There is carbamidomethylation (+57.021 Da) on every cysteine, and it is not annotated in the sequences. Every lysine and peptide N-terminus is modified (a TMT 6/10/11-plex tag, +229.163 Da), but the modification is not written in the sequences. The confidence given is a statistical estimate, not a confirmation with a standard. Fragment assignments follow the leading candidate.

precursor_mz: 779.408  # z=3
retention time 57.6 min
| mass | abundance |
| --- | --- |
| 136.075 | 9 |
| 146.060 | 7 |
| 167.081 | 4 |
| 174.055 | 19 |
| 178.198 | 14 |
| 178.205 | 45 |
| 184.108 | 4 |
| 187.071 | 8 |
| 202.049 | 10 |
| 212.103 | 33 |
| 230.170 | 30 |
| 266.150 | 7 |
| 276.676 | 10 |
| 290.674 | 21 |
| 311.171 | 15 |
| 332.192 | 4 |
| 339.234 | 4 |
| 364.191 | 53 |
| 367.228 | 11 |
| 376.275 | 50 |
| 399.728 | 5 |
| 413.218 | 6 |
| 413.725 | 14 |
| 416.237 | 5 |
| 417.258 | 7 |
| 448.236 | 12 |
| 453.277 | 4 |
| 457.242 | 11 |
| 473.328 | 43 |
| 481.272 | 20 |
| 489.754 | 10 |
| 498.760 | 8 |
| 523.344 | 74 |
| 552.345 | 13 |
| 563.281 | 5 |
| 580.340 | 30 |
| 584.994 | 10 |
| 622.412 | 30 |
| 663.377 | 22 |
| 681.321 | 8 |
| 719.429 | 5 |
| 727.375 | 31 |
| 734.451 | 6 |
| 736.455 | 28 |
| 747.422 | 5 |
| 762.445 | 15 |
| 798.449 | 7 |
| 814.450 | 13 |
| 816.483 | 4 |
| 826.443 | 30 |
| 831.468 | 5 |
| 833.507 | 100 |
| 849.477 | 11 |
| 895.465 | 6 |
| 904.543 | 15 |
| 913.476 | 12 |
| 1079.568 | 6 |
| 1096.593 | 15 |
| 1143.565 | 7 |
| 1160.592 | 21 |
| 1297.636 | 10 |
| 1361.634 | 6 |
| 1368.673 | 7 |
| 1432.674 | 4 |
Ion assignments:
ion	m/z
y(1) +K	376.275
y(2) +F	523.344
y(3) +V	622.412
y(4) +N	736.455
y(5) +P	833.507
y(5)++	417.258
y(6) +A	904.543
b(1) +H	367.228
b(2) +N	481.272
b(3) +V	580.340
b(3)++	290.674
b(4) +M[Oxidation]	727.375
b(4)++	364.191
b(5) +V	826.443
b(5)++	413.725
b(6) +S	913.476
b(6)++	457.242
b(8) +TE	1143.565
b(9) +W[Dioxidation]	1361.634
b(9)++	681.321
b(10) +A	1432.674
y(4)-NH3	719.429
y(5)-NH3	816.483
b(4)-CH4SO	663.377
b(5)-CH4SO	762.445
b(6)-CH4SO	849.477
b(6)-H2O	895.465
b(6)-H2O++	448.236
b(7)-H2O++	498.760
b(8)-CH4SO	1079.568
b(8)-H2O++	563.281
b(9)-CH4SO	1297.636
b(10)-CH4SO	1368.673
a(1)	339.234
a(2)	453.277
a(3)	552.345
a(5)	798.449
PN-CO internal	184.108
PN internal	212.103
PNV internal	311.171
whole tag	230.170
Candidate: HNVM[Oxidation]VSTEW[Dioxidation]AAPNVFK (good)
Mods: oxidation on M4 and dioxidation on W9
Chemical formula: C99[13C]8H164N24[15N]2O30S
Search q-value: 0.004
Observed mass: 2335.202 Da
Order taken from the database: T7-E8

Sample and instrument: Organism(s): Mus musculus. Sample conditions: run type: fraction series; material: liver; genotype: Hlcs floxed; time: 24 h fasted; tmt mix: eGFP-injected control and iCre-injected Hlcs liver knockout; fraction: 8. The proteins had been digested by trypsin. Fragmentation was carried out by HCD, with Orbitrap Fusion Lumos as the instrument.